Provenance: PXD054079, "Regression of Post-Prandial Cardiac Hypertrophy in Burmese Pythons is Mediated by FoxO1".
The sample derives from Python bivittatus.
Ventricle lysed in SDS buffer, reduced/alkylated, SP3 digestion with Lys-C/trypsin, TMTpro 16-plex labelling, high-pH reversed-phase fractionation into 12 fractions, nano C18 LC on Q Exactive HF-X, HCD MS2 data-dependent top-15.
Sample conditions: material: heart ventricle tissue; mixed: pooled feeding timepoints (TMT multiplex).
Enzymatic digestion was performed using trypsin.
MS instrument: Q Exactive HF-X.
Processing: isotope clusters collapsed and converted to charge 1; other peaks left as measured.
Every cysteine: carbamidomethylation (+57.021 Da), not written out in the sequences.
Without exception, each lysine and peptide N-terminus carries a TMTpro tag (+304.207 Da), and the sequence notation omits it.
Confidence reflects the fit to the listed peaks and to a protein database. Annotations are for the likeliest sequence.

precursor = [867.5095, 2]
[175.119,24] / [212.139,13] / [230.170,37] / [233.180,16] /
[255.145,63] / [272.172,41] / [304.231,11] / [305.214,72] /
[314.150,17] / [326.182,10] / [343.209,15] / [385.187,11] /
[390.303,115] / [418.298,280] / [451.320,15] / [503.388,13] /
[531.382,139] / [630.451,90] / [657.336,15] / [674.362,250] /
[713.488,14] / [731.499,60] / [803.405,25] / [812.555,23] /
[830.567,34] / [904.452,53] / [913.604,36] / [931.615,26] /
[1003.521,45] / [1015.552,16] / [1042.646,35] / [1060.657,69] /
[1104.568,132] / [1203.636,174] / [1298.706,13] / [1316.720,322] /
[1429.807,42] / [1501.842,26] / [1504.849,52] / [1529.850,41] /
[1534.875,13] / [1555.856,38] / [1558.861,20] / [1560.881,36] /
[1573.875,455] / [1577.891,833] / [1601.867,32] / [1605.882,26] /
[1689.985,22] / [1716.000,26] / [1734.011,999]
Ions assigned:
175.119	y1
272.172	y2
343.209	y3
674.362	y6
803.405	y7
904.452	y8
1003.521	y9
1104.568	y10
1203.636	y11
1316.720	y12
418.298	b1
531.382	b2
630.451	b3
731.499	b4
830.567	b5
931.615	b6
1060.657	b7
255.145	y2-NH3
326.182	y3-NH3
657.336	y6-NH3
1298.706	y12-H2O
713.488	b4-H2O
812.555	b5-H2O
913.604	b6-H2O
1042.646	b7-H2O
390.303	a1
503.388	a2
1734.011	precursor
305.214	cleaved tag
Plausible peptides: {"IIVTVTEPFSAPR": "very high, 99%"}
Mods: only the fixed ones
Formula: C74[13C]7H133N17[15N]2O22
Error: -0.2 ppm
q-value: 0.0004
Protein match: Platelet endothelial cell adhesion molecule (PECAM1, A0A9F2QZG0)
Taxon: Python bivittatus
Stretches of unproven order: P8-S10